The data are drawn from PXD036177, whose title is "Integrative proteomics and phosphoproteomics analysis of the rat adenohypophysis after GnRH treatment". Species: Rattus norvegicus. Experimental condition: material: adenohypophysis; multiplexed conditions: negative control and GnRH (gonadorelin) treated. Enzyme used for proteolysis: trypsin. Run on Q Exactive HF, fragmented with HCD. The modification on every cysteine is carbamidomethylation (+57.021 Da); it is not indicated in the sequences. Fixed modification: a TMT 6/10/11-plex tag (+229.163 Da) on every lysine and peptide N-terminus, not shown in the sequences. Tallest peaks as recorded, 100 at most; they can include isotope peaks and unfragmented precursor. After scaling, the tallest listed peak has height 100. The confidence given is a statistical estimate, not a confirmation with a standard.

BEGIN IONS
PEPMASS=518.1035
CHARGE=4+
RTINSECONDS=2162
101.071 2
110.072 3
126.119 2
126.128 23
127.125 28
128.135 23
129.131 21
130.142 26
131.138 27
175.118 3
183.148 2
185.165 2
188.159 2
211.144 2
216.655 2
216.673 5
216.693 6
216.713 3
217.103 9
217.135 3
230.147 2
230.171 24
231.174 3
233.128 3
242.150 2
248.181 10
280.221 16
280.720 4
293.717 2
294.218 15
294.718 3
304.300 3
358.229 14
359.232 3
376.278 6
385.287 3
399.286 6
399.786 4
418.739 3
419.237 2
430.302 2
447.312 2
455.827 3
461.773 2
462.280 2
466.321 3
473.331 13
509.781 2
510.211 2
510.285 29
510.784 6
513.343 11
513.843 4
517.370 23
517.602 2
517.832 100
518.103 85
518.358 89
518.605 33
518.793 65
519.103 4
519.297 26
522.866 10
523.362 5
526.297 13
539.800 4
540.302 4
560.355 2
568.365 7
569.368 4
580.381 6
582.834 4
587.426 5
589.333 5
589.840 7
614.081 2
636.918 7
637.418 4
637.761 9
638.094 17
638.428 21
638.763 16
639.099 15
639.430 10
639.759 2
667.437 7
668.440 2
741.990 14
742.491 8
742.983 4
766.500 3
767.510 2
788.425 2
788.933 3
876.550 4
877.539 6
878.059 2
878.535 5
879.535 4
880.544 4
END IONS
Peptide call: KPIIDITKPK
Confidence: 99%
Modified residues: only the fixed ones
Chemical formula: C86[13C]16H177N17[15N]4O22
Precursor mass error: +2.6 ppm
Cleavages seen: 7 of 9
Species: Rattus norvegicus
Precursor neutral mass: 2068.385 Da
Stretches of unproven order: P2-I3, T7-K8
What each peak is:
126.12  reporter
126.13  reporter
127.13  reporter
128.14  reporter
129.13  reporter
130.14  reporter
131.14  reporter
230.17  tag ion
231.17  tag ion isotope
294.22  b1^2
294.72  b1^2 isotope
376.28  y1
399.29  b3^2
399.79  b3^2 isotope
447.31  b4-NH3^2
455.83  b4^2
466.32  y4^2
473.33  y2
513.34  b5^2
513.84  b5^2 isotope
518.10  precursor^4
518.36  precursor^4 isotope
518.61  precursor^4 2nd isotope
522.87  y5^2
580.38  y6^2
587.43  b1
636.92  y7^2
637.42  y7^2 isotope
741.99  y9^2
742.49  y9^2 isotope